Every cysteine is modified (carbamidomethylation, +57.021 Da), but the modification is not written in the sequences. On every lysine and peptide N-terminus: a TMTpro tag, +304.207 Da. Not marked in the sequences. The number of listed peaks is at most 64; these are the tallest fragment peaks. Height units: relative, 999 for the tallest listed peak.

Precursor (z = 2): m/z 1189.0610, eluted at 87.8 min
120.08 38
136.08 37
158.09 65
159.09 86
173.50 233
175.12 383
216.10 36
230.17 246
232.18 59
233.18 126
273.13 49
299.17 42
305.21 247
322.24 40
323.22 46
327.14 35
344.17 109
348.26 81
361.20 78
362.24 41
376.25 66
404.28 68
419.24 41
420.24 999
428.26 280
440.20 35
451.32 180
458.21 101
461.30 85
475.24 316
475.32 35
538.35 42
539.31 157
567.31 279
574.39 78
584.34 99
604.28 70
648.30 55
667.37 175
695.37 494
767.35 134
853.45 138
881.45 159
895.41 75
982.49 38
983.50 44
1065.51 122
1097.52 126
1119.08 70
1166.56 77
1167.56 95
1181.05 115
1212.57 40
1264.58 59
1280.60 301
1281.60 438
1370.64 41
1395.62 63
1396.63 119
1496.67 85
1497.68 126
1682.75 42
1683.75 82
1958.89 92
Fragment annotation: y1 +R 175.12 | y2 +W 361.20 | y3 +N 475.24 | y4 +E 604.28 | y5 +Y 767.35 | y6 +Q 895.41 | y8 +GL 1065.51 | y9 +T 1166.56 | y10 +N 1280.60 | y11 +D 1395.62 | y12 +T 1496.67 | y13 +W 1682.75 | b1 +D 420.24 | b2 +F 567.31 | b3 +Q 695.37 | b4 +W 881.45 | b5 +T 982.49 | b6 +D 1097.52 | y1-NH3 158.09 | y2-NH3 344.17 | y3-NH3 458.21 | a2 539.31 | a3 667.37 | a4 853.45 | int(NT) 216.10 | int(GLQ) 299.17 | Imm-F 120.08 | Imm-Y 136.08 | Imm-W 159.09 | cleaved tag 305.21 | b5 iso1 983.50 | y9 iso1 1167.56 | y10 iso1 1281.60 | y12 iso1 1497.68 | y13 iso1 1683.75
Candidates:
1. DFQWTDNTGLQYENWR (99%)
Chemical formula: C101[13C]7H150N26[15N]2O33 | Calculated monoisotopic mass: 2376.1096 Da | Mass error: -0.9 ppm | Backbone bonds with an ion: 14 of 15 | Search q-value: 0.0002 | From protein: Neurocan core protein (Ncan, P55067) | Precursor neutral mass: 2376.107 Da | Residues whose order the peaks leave open: G9-L10

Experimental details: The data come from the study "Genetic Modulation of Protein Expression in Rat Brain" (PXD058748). The specimen is from Rattus norvegicus. Experimental condition: material: whole brain. The proteins underwent trypsin digestion. Instrument: Orbitrap Fusion, HCD.